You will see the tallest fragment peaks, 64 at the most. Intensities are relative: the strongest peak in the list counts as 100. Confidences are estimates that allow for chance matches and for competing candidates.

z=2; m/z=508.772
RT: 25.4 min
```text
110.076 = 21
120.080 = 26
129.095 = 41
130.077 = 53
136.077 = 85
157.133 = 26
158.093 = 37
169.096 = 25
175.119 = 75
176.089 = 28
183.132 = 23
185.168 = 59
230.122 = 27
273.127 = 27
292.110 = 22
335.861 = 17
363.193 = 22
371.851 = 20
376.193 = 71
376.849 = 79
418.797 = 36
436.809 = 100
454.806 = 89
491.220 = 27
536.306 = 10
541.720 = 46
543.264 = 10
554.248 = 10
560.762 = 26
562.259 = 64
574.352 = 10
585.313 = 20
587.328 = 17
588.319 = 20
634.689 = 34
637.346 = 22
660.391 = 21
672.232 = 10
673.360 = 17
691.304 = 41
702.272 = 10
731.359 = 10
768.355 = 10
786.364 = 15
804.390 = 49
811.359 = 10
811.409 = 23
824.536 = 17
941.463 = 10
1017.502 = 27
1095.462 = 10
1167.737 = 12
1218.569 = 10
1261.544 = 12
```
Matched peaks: 175.119: y1 +R, 376.193: y4 +GGS, 491.220: y5 +D, 562.259: y6 +A, 691.304: y7 +E, 804.390: y8 +I, 158.093: y1-NH3, 786.364: y8-H2O, 185.168: a2
First choice: LVIEADGGSR [near certain, 99%]
PTMs: none | Elemental formula: C42H73N13O16 | Share of listed intensity explained: 27% | Source protein: Phosphoglycerate mutase/fructose-2,6-bisphosphatase (Cgl2236, Q79VE1) | Position in protein: 3-12 | Species: Corynebacterium glutamicum | Neutral mass: 1015.529 Da

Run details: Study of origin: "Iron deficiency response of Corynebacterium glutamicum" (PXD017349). Taxonomy: Corynebacterium glutamicum ATCC 13032. Digestion of the proteins employed trypsin. The instrument was TripleTOF 6600.